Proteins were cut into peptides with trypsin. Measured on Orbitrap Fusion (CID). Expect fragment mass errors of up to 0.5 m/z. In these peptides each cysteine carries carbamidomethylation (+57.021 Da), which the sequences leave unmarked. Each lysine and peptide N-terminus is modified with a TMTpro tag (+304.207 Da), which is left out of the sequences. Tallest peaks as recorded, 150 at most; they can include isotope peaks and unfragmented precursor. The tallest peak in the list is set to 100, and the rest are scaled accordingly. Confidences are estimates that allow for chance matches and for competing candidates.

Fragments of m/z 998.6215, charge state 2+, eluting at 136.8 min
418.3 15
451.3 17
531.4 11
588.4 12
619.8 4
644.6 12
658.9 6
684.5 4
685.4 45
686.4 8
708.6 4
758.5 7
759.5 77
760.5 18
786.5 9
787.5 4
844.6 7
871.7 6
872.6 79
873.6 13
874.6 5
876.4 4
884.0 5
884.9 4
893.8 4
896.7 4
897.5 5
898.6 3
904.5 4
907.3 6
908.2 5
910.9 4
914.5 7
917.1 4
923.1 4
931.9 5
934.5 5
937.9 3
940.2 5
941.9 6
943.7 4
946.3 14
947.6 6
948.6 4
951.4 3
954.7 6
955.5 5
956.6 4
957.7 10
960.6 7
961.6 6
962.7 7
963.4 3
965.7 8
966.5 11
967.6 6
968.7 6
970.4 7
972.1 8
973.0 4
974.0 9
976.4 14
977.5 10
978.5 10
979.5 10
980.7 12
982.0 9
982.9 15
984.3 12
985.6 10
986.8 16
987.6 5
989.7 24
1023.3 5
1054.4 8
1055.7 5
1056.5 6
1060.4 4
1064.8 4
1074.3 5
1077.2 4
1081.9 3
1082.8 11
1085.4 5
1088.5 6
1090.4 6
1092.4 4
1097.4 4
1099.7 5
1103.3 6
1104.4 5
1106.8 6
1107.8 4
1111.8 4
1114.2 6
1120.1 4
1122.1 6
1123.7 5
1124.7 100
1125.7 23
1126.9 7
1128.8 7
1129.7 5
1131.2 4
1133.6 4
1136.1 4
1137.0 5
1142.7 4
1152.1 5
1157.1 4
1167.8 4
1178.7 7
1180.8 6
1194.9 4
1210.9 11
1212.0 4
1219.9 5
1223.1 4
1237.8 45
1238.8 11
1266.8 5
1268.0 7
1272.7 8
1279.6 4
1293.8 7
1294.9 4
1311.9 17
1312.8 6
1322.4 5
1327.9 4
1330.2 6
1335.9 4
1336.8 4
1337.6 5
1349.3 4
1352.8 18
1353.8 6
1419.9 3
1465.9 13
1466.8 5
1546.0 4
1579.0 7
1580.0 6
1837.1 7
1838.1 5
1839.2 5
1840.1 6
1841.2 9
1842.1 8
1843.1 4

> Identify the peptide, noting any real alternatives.
LLLDIPLQTPHK
Est. probability: 99%

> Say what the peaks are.
b1 = 418.3; y1 = 451.3; b2 = 531.4; y2 = 588.4; b3 = 644.6; y3 = 685.4; y3 isotope = 686.4; b4 = 759.5; b4 isotope = 760.5; y4 = 786.5; y4 isotope = 787.5; a5 = 844.6; b5 = 872.6; b5 isotope = 873.6; y5-NH3 = 897.5; y5-NH3 isotope = 898.6; y5 = 914.5; p-H2O 2+ = 989.7; b7-H2O = 1064.8; b7 = 1082.8; y7 = 1124.7; y7 isotope = 1125.7; b8 = 1210.9; b8 isotope = 1212.0; y8-H2O = 1219.9; y8 = 1237.8; y8 isotope = 1238.8; b9-H2O = 1293.8; b9-H2O isotope = 1294.9; b9 = 1311.9; b9 isotope = 1312.8; y9 = 1352.8; y9 isotope = 1353.8; y10 = 1465.9; y10 isotope = 1466.8; b11 = 1546.0; y11 = 1579.0; y11 isotope = 1580.0

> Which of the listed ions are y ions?
y1, y2, y3, y4, y5, y7, y8, y9, y10 and y11.